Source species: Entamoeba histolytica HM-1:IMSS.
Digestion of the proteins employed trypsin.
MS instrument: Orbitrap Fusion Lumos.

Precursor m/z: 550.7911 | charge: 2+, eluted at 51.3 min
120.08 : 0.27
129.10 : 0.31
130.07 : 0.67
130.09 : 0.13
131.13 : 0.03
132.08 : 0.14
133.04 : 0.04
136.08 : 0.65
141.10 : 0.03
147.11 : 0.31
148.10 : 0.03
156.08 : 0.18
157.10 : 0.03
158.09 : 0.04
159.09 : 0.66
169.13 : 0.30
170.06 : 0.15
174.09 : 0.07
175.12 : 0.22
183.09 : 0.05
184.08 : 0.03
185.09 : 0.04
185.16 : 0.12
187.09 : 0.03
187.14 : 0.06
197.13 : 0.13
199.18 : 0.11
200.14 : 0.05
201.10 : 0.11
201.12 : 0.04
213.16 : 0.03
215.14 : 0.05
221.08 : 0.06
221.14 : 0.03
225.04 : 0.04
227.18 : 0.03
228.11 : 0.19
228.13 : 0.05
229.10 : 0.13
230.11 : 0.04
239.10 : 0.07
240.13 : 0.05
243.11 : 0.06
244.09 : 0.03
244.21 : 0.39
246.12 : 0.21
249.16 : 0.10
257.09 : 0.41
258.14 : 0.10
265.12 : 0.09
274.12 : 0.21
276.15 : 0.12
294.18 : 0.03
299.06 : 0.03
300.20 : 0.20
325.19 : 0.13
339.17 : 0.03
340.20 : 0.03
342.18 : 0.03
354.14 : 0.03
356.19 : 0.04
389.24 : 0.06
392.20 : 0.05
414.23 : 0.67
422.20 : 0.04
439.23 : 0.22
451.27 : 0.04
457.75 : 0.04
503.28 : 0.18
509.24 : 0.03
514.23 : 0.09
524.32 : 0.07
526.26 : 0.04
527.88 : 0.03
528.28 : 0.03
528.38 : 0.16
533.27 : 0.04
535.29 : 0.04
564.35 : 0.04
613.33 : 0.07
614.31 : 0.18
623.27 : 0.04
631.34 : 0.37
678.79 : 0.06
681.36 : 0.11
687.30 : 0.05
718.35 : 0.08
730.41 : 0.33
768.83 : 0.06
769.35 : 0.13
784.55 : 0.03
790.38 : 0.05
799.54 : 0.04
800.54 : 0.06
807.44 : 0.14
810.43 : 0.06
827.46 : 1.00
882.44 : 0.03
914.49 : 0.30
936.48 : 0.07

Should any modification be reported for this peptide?
None to report.

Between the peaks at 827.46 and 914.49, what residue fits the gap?
Observed difference: 87.03. Matching residue: serine (S). Residue mass: 87.03.

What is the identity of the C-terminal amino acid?
It is lysine (K).

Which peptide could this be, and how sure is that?
1. WSPVQNIEK, probability 0.99

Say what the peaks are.
129.10: y1-H2O | 130.09: y1-NH3 | 147.11: y1 | 159.09: immonium W | 246.12: a2 | 258.14: y2-H2O | 274.12: b2 | 276.15: y2 | 325.19: internal-PVQ | 342.18: internal-VQN | 356.19: internal-QNI | 389.24: y3 | 414.23: y7²⁺ | 439.23: internal-PVQN | 457.75: y8²⁺ | 503.28: y4 | 613.33: y5-H2O | 614.31: y5-NH3 | 631.34: y5 | 681.36: internal-PVQNIE | 730.41: y6 | 810.43: y7-NH3 | 827.46: y7 | 914.49: y8

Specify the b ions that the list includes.
b2.

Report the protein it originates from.
E2 ubiquitin-conjugating enzyme (EHI_124480, C4LZI4), residues 113 to 121.